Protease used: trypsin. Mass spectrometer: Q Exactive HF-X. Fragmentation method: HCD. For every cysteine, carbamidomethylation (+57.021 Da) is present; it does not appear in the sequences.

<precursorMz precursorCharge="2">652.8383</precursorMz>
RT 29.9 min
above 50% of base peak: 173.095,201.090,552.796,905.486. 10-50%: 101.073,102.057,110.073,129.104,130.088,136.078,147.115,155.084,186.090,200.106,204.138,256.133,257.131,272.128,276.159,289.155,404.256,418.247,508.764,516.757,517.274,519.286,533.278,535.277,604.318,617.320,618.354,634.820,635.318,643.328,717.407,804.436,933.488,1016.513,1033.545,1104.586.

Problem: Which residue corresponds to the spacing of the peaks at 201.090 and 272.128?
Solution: A gap of 71.038 fits alanine (A), residue mass 71.037.

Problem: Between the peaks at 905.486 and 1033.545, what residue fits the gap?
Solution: With a residue mass of 128.059, glutamine (Q) matches the gap of 128.059.

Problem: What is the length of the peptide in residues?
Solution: 11 residues long.

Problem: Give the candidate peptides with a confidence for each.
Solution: {"AEAQTWVDKEK": 0.99}

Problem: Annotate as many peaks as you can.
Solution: y1 147.115; y2 276.159; y3 404.256; y4 519.286; y5 618.354; y6 804.436; y7 905.486; y8 1033.545; y8++ 517.274; y9 1104.586; y9++ 552.796; y10++ 617.320; b2 201.090; b3 272.128; y1-H2O 129.104; y1-NH3 130.088; y8-NH3 1016.513; y8-NH3++ 508.764; a2 173.095; int(AQ) 200.106; imm Q 101.073; imm E 102.057
Apparently also in the isolation window: QGANNTLADGSVR, charge 2, m/z 651.83; its peaks: b2 186.090; b3 257.131; y4 418.247; y5 533.278; y6 604.318